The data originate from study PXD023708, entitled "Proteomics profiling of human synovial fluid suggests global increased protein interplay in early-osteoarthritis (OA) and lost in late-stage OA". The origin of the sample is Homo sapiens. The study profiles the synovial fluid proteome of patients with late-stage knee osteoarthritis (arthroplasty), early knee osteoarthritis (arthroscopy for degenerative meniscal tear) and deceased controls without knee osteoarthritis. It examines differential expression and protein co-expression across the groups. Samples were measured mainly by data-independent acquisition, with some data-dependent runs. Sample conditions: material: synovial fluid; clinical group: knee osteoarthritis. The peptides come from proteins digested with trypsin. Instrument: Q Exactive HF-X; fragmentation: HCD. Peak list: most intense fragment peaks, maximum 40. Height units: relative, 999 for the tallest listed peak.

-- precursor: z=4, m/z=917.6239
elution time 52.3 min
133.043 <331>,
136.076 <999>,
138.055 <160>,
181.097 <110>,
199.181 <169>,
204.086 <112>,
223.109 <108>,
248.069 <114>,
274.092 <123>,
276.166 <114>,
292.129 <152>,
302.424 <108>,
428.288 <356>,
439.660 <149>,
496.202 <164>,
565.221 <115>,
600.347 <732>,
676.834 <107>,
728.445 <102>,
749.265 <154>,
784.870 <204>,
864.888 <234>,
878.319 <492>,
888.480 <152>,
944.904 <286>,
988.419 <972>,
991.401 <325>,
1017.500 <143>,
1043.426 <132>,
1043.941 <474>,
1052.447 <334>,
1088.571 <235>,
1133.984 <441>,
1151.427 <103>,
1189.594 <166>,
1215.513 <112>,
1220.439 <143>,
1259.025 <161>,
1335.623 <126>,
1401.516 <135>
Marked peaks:
136.08 → imm(Y)
988.42 → y16^2+
600.35 → y5
878.32 → b6
1043.94 → y17-NH3^2+
1133.98 → y18^2+
1052.45 → y17^2+
133.04 → imm(C(cam))
991.40 → b7
944.90 → y15^2+
864.89 → y14^2+
784.87 → y13^2+
1189.59 → y10
496.20 → b7^2+
1259.03 → y20^2+
749.27 → b5
888.48 → y7
292.13 → int. YQ
439.66 → b6^2+
1017.50 → y8
1220.44 → b9-H2O
1401.52 → b10
1335.62 → y11-NH3
276.17 → y2
248.07 → int. C[Carbamidomethyl]S
1215.51 → y19^2+
676.83 → y11^2+
1151.43 → b8
728.45 → y6
Possible peptides:
1) K[Carbamidomethyl]C[Carbamidomethyl]QC[Carbamidomethyl]DELC[Carbamidomethyl]SYYQSC[Carbamidomethyl]C[Carbamidomethyl]TDYTAEC[Carbamidomethyl]KPQVTR - low
2) [Carbamidomethyl]-KC[Carbamidomethyl]QC[Carbamidomethyl]DELC[Carbamidomethyl]SYYQSC[Carbamidomethyl]C[Carbamidomethyl]TDYTAEC[Carbamidomethyl]KPQVTR - very low
The doubt is over which residue is modified.
Measured neutral mass: 3666.466 Da